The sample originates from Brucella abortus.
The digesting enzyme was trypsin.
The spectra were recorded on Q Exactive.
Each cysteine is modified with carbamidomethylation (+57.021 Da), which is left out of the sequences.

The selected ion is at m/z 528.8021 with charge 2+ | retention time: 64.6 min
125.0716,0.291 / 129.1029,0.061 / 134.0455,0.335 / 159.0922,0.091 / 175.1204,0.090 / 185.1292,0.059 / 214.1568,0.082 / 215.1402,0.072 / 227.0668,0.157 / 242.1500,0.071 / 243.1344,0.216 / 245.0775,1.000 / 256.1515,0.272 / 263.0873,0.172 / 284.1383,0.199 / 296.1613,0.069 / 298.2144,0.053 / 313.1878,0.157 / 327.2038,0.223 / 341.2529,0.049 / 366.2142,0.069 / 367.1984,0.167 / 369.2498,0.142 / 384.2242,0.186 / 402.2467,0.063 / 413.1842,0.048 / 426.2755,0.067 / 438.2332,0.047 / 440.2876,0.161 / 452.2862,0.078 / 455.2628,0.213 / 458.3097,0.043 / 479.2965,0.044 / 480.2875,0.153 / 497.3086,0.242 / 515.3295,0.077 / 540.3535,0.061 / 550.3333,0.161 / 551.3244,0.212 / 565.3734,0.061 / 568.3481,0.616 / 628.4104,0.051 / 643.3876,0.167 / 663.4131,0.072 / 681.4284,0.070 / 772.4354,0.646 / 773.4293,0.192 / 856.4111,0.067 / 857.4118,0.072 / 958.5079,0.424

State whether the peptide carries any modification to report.
No, there is none to report.

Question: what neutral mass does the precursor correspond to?
1055.590 Da; that is (m/z − 1.00728) times 2.

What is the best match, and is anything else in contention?
#1 QIAAIAIIED, 99%

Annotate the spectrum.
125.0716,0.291 ? / 129.1029,0.061 ? / 134.0455,0.335 y1 / 159.0922,0.091 ? / 175.1204,0.090 ? / 185.1292,0.059 int(IA) / 214.1568,0.082 a2 / 215.1402,0.072 int(IE-CO) / 227.0668,0.157 ? / 242.1500,0.071 b2 / 243.1344,0.216 int(IE) / 245.0775,1.000 y2-H2O / 256.1515,0.272 ? / 263.0873,0.172 y2 / 284.1383,0.199 ? / 296.1613,0.069 b3-NH3 / 298.2144,0.053 int(IAI) / 313.1878,0.157 b3 / 327.2038,0.223 int(AAIA) / 341.2529,0.049 ? / 366.2142,0.069 b4-H2O / 367.1984,0.167 b4-NH3 / 369.2498,0.142 int(IAAI) / 384.2242,0.186 b4 / 402.2467,0.063 ? / 413.1842,0.048 ? / 426.2755,0.067 ? / 438.2332,0.047 ? / 440.2876,0.161 ? / 452.2862,0.078 ? / 455.2628,0.213 ? / 458.3097,0.043 ? / 479.2965,0.044 b5-H2O / 480.2875,0.153 b5-NH3 / 497.3086,0.242 b5 / 515.3295,0.077 ? / 540.3535,0.061 a6 / 550.3333,0.161 b6-H2O / 551.3244,0.212 b6-NH3 / 565.3734,0.061 ? / 568.3481,0.616 b6 / 628.4104,0.051 ? / 643.3876,0.167 ? / 663.4131,0.072 b7-H2O / 681.4284,0.070 b7 / 772.4354,0.646 ? / 773.4293,0.192 ? / 856.4111,0.067 ? / 857.4118,0.072 ? / 958.5079,0.424 ?

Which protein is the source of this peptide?
Purine nucleoside phosphorylase (BruAb1_1519, Q57BY7), residues 256 to 265.

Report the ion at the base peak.
Ion y2-H2O is the peak at m/z 245.0775: the last 2 residues (ED), charge 1+ after loss of water.

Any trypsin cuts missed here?
No, none.